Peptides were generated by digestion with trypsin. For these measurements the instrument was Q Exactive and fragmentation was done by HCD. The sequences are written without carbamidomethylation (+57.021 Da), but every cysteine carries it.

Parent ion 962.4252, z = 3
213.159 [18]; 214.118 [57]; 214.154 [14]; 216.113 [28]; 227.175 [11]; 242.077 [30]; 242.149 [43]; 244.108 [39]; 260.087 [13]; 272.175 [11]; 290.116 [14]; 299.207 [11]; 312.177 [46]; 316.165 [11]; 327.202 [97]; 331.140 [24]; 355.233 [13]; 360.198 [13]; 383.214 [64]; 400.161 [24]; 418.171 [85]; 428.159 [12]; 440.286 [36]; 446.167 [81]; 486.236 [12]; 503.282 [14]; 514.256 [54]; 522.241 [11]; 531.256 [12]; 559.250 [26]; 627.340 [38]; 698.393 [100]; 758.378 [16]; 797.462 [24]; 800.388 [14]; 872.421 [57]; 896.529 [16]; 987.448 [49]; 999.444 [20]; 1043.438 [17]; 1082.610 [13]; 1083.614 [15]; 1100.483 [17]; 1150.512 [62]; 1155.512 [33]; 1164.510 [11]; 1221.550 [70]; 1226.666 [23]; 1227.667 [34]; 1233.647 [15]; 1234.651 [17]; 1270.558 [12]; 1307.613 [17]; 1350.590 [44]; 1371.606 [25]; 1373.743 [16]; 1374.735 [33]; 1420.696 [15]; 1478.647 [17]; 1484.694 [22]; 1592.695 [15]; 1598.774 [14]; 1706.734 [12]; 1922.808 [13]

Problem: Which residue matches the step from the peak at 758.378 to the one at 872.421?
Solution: A gap of 114.043 fits asparagine (N), residue mass 114.043.

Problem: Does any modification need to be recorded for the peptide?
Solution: No, there is none to report.

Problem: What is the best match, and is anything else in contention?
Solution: DSGWIQLYSENNQEAYDNMLMAHR (confident)

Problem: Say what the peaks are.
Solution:
  312.177 y2
  383.214 y3
  514.256 y4
  627.340 y5
  758.378 y6
  872.421 y7
  987.448 y8
  1150.512 y9
  1221.550 y10
  1350.590 y11
  1478.647 y12
  1592.695 y13
  1706.734 y14
  1922.808 y16
  1043.438 y17++
  260.087 b3
  446.167 b4
  559.250 b5
  800.388 b7
  242.077 b3-H2O
  428.159 b4-H2O
  418.171 a4
  531.256 a5
  214.154 int IQ-CO
  216.113 int GW-CO
  242.149 int IQ
  244.108 int GW
  331.140 int SGW
  355.233 int IQL
Likely interfering peptide: NVLIITDGVFSM[Oxidation]DGDIAK, 2+, precursor 962.49. Ions: b2 214.118, b3 327.202, b4 440.286, y5 503.282, y9 999.444, y12 1270.558, y13 1371.606, y14 1484.694